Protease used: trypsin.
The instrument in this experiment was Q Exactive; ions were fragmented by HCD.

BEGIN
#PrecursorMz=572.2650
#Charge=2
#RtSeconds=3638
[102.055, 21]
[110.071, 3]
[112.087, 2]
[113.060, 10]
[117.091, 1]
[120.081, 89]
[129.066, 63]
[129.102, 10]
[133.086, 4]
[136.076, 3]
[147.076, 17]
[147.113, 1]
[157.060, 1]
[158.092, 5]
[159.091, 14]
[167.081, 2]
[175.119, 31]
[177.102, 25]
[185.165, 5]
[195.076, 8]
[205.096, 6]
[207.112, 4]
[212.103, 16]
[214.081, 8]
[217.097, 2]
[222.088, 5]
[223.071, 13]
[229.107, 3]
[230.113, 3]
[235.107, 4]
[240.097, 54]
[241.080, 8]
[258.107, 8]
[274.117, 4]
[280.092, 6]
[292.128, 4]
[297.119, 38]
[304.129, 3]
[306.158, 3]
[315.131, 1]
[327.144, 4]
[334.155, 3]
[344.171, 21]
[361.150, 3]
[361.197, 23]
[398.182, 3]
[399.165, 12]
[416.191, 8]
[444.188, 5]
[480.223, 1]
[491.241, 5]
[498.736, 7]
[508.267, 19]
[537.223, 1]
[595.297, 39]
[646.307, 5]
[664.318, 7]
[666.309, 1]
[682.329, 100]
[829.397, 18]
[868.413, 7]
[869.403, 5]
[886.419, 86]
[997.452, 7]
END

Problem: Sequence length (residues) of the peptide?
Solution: 9 amino acid residues.

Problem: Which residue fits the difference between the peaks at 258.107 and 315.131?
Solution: Spacing 57.024 -> glycine (G), residue mass 57.021.

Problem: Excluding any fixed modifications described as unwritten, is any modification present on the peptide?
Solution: Negative.

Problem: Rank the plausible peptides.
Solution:
* EQGFSSFWR [99%]

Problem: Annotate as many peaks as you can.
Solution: 102.055 a1 | 112.087 immonium R-NH3 | 120.081 immonium F | 158.092 y1-NH3 | 159.091 immonium W | 175.119 y1 | 177.102 int GF-CO | 205.096 int GF | 207.112 int FS-CO | 217.097 int FS-H2O | 230.113 a2 | 235.107 int FS | 240.097 b2-H2O | 241.080 b2-NH3 | 258.107 b2 | 274.117 int GFS-H2O | 292.128 int GFS | 297.119 b3-H2O | 306.158 int FW-CO | 315.131 b3 | 334.155 int FW | 344.171 y2-NH3 | 361.197 y2 | 444.188 b4-H2O | 491.241 y3-NH3 | 498.736 y8-H2O++ | 508.267 y3 | 595.297 y4 | 664.318 y5-H2O | 682.329 y5 | 829.397 y6 | 868.413 y7-H2O | 886.419 y7 | 997.452 y8-NH3

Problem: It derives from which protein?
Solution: ADP,ATP carrier protein (sesB, Q26365), residues 79 to 87 (shared; other genes: 1).

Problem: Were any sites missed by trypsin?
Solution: No missed sites.

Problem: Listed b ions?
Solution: b2 and b3.